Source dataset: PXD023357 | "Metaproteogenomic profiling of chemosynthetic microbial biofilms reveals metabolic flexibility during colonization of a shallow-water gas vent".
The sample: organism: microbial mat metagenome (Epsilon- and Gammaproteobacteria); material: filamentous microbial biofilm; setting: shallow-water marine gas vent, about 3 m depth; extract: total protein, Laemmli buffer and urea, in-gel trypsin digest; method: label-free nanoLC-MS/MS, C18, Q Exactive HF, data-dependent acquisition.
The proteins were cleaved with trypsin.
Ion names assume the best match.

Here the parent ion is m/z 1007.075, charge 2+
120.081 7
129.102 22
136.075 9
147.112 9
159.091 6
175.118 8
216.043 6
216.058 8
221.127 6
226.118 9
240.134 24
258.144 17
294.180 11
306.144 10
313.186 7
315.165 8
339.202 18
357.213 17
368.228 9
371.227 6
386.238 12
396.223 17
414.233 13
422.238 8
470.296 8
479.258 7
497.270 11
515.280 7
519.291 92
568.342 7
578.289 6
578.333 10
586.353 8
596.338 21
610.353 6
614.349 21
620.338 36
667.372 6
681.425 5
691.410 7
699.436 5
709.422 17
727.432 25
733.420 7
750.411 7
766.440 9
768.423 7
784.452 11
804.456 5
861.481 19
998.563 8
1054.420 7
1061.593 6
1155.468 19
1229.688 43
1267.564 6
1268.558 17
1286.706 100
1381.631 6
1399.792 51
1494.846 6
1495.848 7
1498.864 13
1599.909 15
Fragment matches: 147.112 [y1], 294.180 [y2], 422.238 [y4], 519.291 [y5], 620.338 [y6], 733.420 [y7], 804.456 [y8], 861.481 [y9], 1061.593 [y11], 1229.688 [y13], 1286.706 [y14], 1399.792 [y15], 1498.864 [y16], 1599.909 [y17], 258.144 [b2], 315.165 [b3], 414.233 [b4], 515.280 [b5], 614.349 [b6], 727.432 [b7], 784.452 [b8], 1494.846 [b16], 129.102 [y1-H2O], 240.134 [b2-H2O], 396.223 [b4-H2O], 497.270 [b5-H2O], 596.338 [b6-H2O], 709.422 [b7-H2O], 766.440 [b8-H2O], 386.238 [a4], 586.353 [a6], 699.436 [a7], 998.563 [precursor-NH3^2], 226.118 [GPA internal], 339.202 [IGPA internal], 357.213 [GVTV internal], 371.227 [TVIG internal], 120.081 [imm(F)], 1495.848 [b16 13C]
Sequence: EKGVTVIGPATVGAITPGAFK (prob. 99%)
Molecular formula: C92H153N23O27; Backbone bonds with an ion: 16 of 20; Residues the ladder does not order: E1-K2, P9-A10, T11-V12, G18-A19